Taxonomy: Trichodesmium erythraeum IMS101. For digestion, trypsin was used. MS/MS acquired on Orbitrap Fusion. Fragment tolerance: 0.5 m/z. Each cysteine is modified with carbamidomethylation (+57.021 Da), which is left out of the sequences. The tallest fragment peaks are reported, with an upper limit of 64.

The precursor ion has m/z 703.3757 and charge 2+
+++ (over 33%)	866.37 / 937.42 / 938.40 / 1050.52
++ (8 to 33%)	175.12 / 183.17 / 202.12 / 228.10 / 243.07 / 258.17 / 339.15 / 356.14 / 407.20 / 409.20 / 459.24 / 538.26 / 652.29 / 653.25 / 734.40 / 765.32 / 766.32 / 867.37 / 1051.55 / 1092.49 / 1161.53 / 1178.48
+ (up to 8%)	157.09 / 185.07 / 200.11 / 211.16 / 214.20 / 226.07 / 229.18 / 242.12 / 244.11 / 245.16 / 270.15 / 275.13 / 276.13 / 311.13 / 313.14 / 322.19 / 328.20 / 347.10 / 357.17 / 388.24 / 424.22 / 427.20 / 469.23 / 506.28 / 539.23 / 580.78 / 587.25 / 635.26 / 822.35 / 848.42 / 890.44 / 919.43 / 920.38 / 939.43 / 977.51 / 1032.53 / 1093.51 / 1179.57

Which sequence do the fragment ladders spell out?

Neutral precursor mass: 1404.737 Da, from m/z 703.3757 at charge 2+.

Take water plus a proton (19.018) as the start and read the y series from the C-terminus:
y1 175.12: +156.10 = R
y2 322.19: +147.07 = F
y3 409.20: +87.01 = S
y4 538.26: +129.06 = E
y5 652.29: +114.03 = N
y6 765.32: +113.03 = L/I
y7 866.37: +101.05 = T
y8 937.42: +71.05 = A
y9 1050.52: +113.10 = L/I
y10 1178.48: +127.96 = K/Q
The last y ion falls 227.26 short of MH+, which corresponds to a gap that fits A + R, or K/Q + V, or L/I + N (order open)

Stepping through the b ions from the N-terminus, beginning from a proton (1.007):
b2 228.10: +227.09 = a gap that fits A + R, or K/Q + V, or L/I + N (order open)
b3 356.14: +128.04 = K/Q
b4 469.23: +113.09 = L/I

These singly charged ions give only part of the sequence: [227.09 Da](K/Q)LATLNESFR. L is written for L/I.

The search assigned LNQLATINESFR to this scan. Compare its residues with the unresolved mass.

Gap 227.09 -> LN (227.127)
Its calculated mass is 1404.736 Da, and the precursor gives 1404.737.

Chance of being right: 99%
Labelled peaks: 937.42: y_8, 866.37: y_7, 1050.52: y_9, 938.40: y_8 isotope, 652.29: y_5, 356.14: b_3, 765.32: y_6, 867.37: y_7 isotope, 1051.55: y_9 isotope, 228.10: b_2, 339.15: b_3-NH3, 409.20: y_3, 1178.48: y_10, 766.32: y_6 isotope, 1161.53: y_10-NH3, 175.12: y_1, 538.26: y_4, 653.25: y_5 isotope, 919.43: y_8-H2O, 1179.57: y_10 isotope, 635.26: y_5-NH3, 157.09: y_1-H2O, 211.16: b_2-NH3, 1032.53: y_9-H2O, 357.17: b_3 isotope, 848.42: y_7-H2O, 328.20: a_3, 322.19: y_2, 200.11: a_2, 469.23: b_4